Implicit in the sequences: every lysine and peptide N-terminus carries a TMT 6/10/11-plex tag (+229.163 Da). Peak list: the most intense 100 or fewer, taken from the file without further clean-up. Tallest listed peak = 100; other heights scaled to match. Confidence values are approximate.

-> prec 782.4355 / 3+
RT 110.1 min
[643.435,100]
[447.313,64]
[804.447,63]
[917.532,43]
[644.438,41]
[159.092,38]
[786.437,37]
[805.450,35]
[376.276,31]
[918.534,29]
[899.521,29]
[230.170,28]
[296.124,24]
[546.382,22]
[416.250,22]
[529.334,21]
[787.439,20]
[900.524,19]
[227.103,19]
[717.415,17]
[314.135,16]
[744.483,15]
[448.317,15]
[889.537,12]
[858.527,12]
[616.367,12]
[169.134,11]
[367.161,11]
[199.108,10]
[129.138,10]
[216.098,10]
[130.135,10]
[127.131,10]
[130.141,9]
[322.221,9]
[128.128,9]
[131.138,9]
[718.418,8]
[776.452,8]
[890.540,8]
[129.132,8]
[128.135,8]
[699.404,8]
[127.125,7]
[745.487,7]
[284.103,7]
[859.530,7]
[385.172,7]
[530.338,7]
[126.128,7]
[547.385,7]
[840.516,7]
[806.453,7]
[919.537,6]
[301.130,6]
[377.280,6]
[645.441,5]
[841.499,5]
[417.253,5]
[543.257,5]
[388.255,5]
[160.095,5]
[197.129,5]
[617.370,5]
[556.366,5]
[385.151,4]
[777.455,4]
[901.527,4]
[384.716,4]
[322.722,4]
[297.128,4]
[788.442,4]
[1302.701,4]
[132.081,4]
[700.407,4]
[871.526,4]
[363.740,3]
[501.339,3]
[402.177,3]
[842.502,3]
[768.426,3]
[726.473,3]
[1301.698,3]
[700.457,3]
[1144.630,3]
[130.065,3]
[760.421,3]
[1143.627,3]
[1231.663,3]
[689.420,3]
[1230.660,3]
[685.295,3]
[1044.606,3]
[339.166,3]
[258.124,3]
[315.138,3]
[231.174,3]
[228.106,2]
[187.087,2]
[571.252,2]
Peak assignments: 126.128 is reporter ion; 127.125 is reporter ion; 127.131 is reporter ion; 128.128 is reporter ion; 128.135 is reporter ion; 129.132 is reporter ion; 129.138 is reporter ion; 130.135 is reporter ion; 130.141 is reporter ion; 131.138 is reporter ion; 159.092 is imm(W); 160.095 is imm(W) M+1; 169.134 is int PV-CO; 197.129 is int PV; 199.108 is int TP; 216.098 is int NT; 227.103 is int PE; 228.106 is int PE M+1; 230.170 is cleaved tag; 231.174 is cleaved tag M+1; 258.124 is int AW; 296.124 is int PES-H2O; 297.128 is int PES-H2O M+1; 301.130 is int WN; 314.135 is int PES; 315.138 is int PES M+1; 322.221 is y4++; 322.722 is y4++ M+1; 363.740 is y5-H2O++; 376.276 is y1; 377.280 is y1 M+1; 385.172 is int PESA; 388.255 is a1; 402.177 is int WNT; 416.250 is b1; 417.253 is b1 M+1; 447.313 is y2; 448.317 is y2 M+1; 501.339 is a2; 529.334 is b2; 530.338 is b2 M+1; 546.382 is y3; 547.385 is y3 M+1; 571.252 is int PESAW; 616.367 is b3; 617.370 is b3 M+1; 643.435 is y4; 644.438 is y4 M+1; 645.441 is y4 M+2; 685.295 is int PESAWN; 689.420 is a4; 699.404 is b4-H2O; 700.407 is b4-H2O M+1; 717.415 is b4; 718.418 is b4 M+1; 726.473 is y5-H2O; 744.483 is y5; 745.487 is y5 M+1; 776.452 is a5; 777.455 is a5 M+1; 786.437 is b5-H2O; 787.439 is b5-H2O M+1; 788.442 is b5-H2O M+2; 804.447 is b5; 805.450 is b5 M+1; 806.453 is b5 M+2; 840.516 is y6-H2O; 841.499 is y6-NH3; 842.502 is y6-NH3 M+1; 858.527 is y6; 859.530 is y6 M+1; 889.537 is a6; 890.540 is a6 M+1; 899.521 is b6-H2O; 900.524 is b6-H2O M+1; 901.527 is b6-H2O M+2; 917.532 is b6; 918.534 is b6 M+1; 919.537 is b6 M+2; 1044.606 is y7; 1143.627 is b8; 1144.630 is b8 M+1; 1230.660 is b9; 1231.663 is b9 M+1; 1301.698 is b10; 1302.701 is b10 M+1
Sequences that fit:
1. WISTSIPESAWNTPVAK 99%
Modifications: only the fixed ones
Formula: C103[13C]8H171N23[15N]2O30
Theoretical neutral mass: 2344.2833 Da
Mass error: +0.6 ppm
Matched intensity: 95%
Cleavages seen: 15 of 16
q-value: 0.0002
Order taken from the database: P7-E8

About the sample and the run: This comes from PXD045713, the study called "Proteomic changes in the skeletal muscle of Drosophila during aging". This one is from Drosophila melanogaster. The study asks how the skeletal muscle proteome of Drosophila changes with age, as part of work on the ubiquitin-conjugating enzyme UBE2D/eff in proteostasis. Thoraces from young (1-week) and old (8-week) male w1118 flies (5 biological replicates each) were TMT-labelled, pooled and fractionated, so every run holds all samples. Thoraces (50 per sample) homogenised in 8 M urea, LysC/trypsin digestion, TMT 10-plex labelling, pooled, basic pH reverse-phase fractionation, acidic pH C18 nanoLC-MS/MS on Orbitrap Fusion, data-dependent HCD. Recorded for this sample: run type: fraction series; strain: w1118; material: thorax (skeletal muscle), male; mixed conditions: age 1 week and 8 weeks; fraction: 8. Proteins were cut into peptides with trypsin. Spectra from Orbitrap Fusion, fragmentation method HCD.